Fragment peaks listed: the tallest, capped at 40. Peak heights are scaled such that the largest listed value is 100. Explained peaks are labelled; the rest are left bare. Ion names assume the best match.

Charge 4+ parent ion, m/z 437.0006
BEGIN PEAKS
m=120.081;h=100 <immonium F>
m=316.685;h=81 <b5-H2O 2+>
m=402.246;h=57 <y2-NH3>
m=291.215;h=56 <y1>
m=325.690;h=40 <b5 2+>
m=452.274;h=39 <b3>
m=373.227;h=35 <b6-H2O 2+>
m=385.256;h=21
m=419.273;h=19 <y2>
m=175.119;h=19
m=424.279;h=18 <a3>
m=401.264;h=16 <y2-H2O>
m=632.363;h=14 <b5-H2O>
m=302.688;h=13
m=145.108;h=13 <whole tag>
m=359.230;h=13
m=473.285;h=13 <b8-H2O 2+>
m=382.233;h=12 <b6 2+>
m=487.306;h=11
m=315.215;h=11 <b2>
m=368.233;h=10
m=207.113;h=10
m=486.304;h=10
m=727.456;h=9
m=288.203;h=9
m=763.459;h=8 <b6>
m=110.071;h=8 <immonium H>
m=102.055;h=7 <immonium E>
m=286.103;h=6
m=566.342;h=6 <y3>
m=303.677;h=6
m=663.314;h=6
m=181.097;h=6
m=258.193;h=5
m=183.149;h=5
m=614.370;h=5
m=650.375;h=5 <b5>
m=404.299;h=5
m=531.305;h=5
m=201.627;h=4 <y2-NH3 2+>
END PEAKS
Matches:
1) [+144.1021]-GIHPTIISESFQK[+144.1021] | confident, 99%
Theoretical neutral mass: 1743.9763 Da
Precursor error: -1.7 ppm
Explained intensity: 77%
Source protein: T-complex protein 1 subunit delta (Cct4, P80315)
Protein positions: 127-139
Taxon: Mus musculus
Observed mass: 1743.973 Da
Order taken from the database: G1-I2, P4-T5, I7-S10

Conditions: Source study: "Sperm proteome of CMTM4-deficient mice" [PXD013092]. Biological source: Mus musculus. Conditions of this sample: material: sperm; itraq mix: Cmtm4 knockout and wild type. The protease used was trypsin. Mass spectrometer: Q Exactive.